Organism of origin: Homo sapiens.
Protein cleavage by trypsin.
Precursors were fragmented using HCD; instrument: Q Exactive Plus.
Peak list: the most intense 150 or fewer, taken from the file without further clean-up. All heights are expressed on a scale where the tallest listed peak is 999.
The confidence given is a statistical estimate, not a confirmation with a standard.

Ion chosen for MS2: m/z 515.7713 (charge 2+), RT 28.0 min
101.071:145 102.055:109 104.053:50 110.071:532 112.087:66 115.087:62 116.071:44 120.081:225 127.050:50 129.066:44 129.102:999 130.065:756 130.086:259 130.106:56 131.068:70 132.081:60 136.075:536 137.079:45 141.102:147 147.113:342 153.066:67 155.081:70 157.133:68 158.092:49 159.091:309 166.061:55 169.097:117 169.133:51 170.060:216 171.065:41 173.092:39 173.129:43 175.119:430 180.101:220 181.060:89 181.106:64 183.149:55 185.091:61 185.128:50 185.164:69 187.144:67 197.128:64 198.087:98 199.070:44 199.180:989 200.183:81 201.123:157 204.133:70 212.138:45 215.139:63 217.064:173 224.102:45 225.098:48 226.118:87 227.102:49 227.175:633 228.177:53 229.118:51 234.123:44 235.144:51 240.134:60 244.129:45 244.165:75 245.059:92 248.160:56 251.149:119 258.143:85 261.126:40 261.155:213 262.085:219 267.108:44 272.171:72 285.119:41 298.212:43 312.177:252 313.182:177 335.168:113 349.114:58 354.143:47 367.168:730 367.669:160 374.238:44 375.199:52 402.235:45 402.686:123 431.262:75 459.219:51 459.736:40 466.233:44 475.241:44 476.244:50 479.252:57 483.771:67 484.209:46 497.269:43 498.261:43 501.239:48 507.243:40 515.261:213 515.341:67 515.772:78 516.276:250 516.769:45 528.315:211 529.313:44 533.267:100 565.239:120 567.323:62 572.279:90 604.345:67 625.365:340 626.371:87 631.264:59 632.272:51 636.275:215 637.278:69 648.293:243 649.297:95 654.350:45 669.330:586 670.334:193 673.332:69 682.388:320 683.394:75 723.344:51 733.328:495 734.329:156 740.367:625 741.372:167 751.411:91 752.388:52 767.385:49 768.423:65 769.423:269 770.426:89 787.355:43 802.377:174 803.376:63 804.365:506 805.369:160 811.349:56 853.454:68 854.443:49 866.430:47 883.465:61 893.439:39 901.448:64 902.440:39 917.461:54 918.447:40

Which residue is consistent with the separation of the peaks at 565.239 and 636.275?
A residue mass of 71.037, that of alanine (A), matches the observed gap of 71.036.

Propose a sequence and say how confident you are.
IIAPANM(+15.99)ER (prob. 90%); or IIASHTM(+15.99)NK (prob. 5%)
Different peptides fit this precursor.

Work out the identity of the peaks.
imm E 102.055
imm M 104.053
imm R-NH3 112.087
y1-NH3 158.092
y1 175.119
a2 199.180
a2 M+1 200.183
b2 227.175
b2 M+1 228.177
internal-APA 240.134
b3 298.212
y6-CH4SO^2+ 335.168
y6^2+ 367.168
y6^2+ M+1 367.669
y7^2+ 402.686
precursor-CH4SO^2+ 483.771
y4-CH4SO 501.239
precursor^2+ 515.772
y4 565.239
y5-CH4SO 572.279
y5 636.275
y5 M+1 637.278
y6-CH4SO 669.330
y6-CH4SO M+1 670.334
y6 733.328
y6 M+1 734.329
y7-CH4SO 740.367
y7-CH4SO M+1 741.372
y7 804.365
y7 M+1 805.369
y8-CH4SO 853.454
Probable second peptide in the scan: M(+15.99)NSGPPGLGGK/2 at m/z 515.75, with y1 147.113, y2 204.133, y3 261.155, b2 262.085, b3 349.114, y4 374.238, y5 431.262, y6 528.315, y7 625.365, y8 682.388, y9 769.423, y10 883.465